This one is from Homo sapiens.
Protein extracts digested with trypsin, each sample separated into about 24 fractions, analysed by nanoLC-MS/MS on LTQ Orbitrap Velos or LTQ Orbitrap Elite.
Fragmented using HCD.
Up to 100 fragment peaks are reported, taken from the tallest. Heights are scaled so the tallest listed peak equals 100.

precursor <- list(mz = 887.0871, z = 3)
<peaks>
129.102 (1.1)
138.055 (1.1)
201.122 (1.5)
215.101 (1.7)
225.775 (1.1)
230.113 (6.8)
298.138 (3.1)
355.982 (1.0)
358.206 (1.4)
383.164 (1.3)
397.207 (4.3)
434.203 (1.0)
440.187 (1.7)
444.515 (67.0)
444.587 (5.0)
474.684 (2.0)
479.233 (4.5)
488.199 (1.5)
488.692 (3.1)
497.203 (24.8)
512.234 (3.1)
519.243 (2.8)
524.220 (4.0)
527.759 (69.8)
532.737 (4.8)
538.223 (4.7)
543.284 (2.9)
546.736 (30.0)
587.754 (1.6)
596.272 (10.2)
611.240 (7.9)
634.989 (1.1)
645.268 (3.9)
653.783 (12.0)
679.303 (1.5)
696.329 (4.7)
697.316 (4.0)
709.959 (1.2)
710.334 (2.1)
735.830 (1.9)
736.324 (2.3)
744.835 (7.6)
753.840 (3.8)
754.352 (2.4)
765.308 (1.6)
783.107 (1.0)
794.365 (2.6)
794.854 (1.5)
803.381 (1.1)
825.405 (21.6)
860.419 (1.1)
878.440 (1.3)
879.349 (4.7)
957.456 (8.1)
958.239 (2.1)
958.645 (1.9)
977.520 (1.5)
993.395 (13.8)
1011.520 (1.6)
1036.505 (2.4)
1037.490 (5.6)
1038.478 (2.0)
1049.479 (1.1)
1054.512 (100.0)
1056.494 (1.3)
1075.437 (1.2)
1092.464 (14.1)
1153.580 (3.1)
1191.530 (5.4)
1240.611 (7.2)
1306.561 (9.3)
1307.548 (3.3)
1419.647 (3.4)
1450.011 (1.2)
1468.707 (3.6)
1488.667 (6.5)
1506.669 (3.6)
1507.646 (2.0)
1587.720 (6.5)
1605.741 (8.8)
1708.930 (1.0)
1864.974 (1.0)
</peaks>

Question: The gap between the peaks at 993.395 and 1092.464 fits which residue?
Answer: The interval measures 99.069 and matches valine (V), residue mass 99.068.

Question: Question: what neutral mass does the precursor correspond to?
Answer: Take the m/z, subtract 1.00728, multiply what remains by 3, and you get 2658.239 Da.

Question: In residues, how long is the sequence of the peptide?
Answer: The peptide is 26 residues long.

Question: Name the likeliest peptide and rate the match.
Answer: AAHDESPGNNVVDISVPPTTDGQKPN [secure]

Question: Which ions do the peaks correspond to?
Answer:
* 1054.51 = y10
* 527.76 = y10^2
* 546.74 = b11^2
* 497.20 = b10^2
* 1092.46 = b11
* 993.40 = b10
* 653.78 = b13^2
* 596.27 = b12^2
* 1306.56 = b13
* 1605.74 = b16
* 957.46 = y9
* 611.24 = b6
* 744.84 = b15-H2O^2
* 1240.61 = y12
* 230.11 = y2
* 1488.67 = b15-H2O
* 1587.72 = b16-H2O
* 1037.49 = y10-NH3
* 1191.53 = b12
* 538.22 = b11-NH3^2
* 879.35 = b9
* 479.23 = y9^2
* 397.21 = int. PPTT
* 645.27 = b13-NH3^2
* 753.84 = b15^2
* 1506.67 = b15
* 1468.71 = y14
* 1419.65 = b14
* 512.23 = int. PPTTD
* 488.69 = b10-NH3^2
* 1153.58 = y11
* 543.28 = y5
* 519.24 = y10-NH3^2
* 794.37 = b16-H2O^2
* 1036.51 = y10-H2O
* 710.33 = b14^2
* 440.19 = b9^2
* 215.10 = int. VD
* 587.75 = b12-NH3^2
* 765.31 = b8
* 488.20 = b10-H2O^2
* 794.85 = b16-NH3^2
* 201.12 = int. IS
* 358.21 = y3
* 383.16 = b8^2
* 1075.44 = b11-NH3
* 803.38 = b16^2

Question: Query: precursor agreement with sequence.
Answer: m/z (calc) = 887.0913; error = -4.8 ppm.

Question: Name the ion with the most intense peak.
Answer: Ion y10 is the peak at m/z 1054.512: the last 10 residues (PPTTDGQKPN), charge 1+.